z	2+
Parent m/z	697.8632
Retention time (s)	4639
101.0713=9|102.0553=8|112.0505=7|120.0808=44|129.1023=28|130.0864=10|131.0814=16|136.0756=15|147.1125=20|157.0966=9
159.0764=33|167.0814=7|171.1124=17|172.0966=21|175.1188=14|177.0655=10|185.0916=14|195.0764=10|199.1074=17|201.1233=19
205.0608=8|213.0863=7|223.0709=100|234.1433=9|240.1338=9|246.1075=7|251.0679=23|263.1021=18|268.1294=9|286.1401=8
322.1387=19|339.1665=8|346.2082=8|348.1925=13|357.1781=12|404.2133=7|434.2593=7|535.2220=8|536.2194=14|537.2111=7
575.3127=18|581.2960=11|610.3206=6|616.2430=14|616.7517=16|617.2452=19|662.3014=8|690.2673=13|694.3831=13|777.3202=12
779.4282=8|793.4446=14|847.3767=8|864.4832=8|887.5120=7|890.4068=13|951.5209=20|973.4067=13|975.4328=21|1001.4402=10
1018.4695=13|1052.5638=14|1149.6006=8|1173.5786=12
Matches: {"SASPTSAVLM(ox)SLSK": "99%"}
Modifications: oxidation on M10
Calculated monoisotopic mass: 1393.7123 Da
Explained intensity: 29%
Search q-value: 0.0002
Protein: CHCH domain-containing protein (D9Q98_000742, A0A9D4Z1G2)
Protein positions: 7-20
Organism: Chlorella vulgaris
Measured neutral mass: 1393.712 Da
Order taken from the database: S1-A2, S11-L12
Explained peaks:
159.08  b2
129.10  y1-H2O
951.52  y9
147.11  y1
575.31  y11^2
131.08  a2
1052.56  y10
793.44  y7
694.38  y6
357.18  internal ASPT
581.30  y5
130.09  y1-NH3
234.14  y2
268.13  internal SPT-H2O
286.14  internal SPT
864.48  y8
434.26  y4
887.51  y9-CH4SO
246.11  b3
610.32  y12-NH3^2

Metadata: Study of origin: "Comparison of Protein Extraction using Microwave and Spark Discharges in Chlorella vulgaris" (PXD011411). Taxonomy: Chlorella vulgaris. Recorded for this sample: material: whole cells; treatment: spark discharge; extract: pellet; time: directly processed. Protease for the digest: trypsin. Fragmentation was carried out by HCD, with Q Exactive as the instrument.